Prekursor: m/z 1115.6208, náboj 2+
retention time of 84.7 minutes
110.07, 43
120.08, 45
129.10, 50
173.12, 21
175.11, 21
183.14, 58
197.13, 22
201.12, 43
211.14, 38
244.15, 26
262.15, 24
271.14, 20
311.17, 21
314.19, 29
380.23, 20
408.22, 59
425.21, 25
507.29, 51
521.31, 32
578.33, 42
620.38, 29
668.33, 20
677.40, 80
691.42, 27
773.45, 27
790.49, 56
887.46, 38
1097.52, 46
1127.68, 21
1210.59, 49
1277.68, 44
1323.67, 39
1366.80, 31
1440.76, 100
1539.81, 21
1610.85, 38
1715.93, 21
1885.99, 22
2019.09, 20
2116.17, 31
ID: LPPNVVAVPDVVDAAKDADILV - low
Neutral mass: 2229.227 Da
Interpreted peaks: {"1440.76": "y14", "408.22": "internal PPNV", "790.49": "b8", "507.29": "internal PPNVV", "578.33": "internal PPNVVA", "1610.85": "y16", "521.31": "b5", "620.38": "b6", "691.42": "b7", "773.45": "y7", "1539.81": "y15", "311.17": "internal PNV"}

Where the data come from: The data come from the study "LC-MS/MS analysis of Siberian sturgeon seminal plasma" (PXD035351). Taxonomy: Acipenser baerii. Proteomic characterisation of seminal plasma from mature male Siberian sturgeon after hormone-induced spermiation, combining gel-free LC-MS/MS with 2DE and blue native/SDS-PAGE. There are no experimental groups; six males were sampled and each sample was acquired over several MS1 scan ranges. Recorded for this sample: material: seminal plasma; treatment: LH-RH injection. For digestion, trypsin was used. These spectra were measured on Orbitrap Exploris 480.